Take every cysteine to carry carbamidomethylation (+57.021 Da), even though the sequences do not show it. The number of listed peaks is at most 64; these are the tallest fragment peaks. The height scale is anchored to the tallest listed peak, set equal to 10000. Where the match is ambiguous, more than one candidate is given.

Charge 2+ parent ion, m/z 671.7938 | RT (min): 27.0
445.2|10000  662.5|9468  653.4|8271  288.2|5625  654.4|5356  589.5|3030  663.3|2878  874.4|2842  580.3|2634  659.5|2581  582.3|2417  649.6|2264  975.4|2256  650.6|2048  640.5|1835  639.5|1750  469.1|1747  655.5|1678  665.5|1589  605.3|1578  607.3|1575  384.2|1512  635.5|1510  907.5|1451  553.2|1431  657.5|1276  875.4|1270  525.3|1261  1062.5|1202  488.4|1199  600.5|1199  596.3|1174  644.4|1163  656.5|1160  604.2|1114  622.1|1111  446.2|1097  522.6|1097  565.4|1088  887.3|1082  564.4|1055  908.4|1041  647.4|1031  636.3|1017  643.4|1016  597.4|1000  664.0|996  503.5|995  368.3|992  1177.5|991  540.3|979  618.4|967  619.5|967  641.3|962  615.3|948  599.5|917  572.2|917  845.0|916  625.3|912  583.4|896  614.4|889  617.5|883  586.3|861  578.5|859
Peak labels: y3+ +SDF at 368.3 | y4+ +T at 469.1 | y5+ +A at 540.3 | b8+ at 874.4 | b9+ +T at 975.4 | b10+ +S at 1062.5 | b11+ +D at 1177.5 | b11++ at 589.5 | precursor-H2O++ at 662.5 | b8+ isotope at 875.4
Leading candidate: RISDDDTATSDF - near certain
Mods: none
Elemental formula: C54H83N15O25
Theoretical neutral mass: 1341.5685 Da
Mass error: +3.4 ppm
Share of listed intensity explained: 21%
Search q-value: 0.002
Observed mass: 1341.573 Da

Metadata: Experimental condition: run type: standard; material: synthetic tryptic peptide pool. Spectra from Orbitrap Fusion ETD, fragmentation method CID. Fragment tolerance: 0.5 m/z. Sample: chemically synthesised peptides.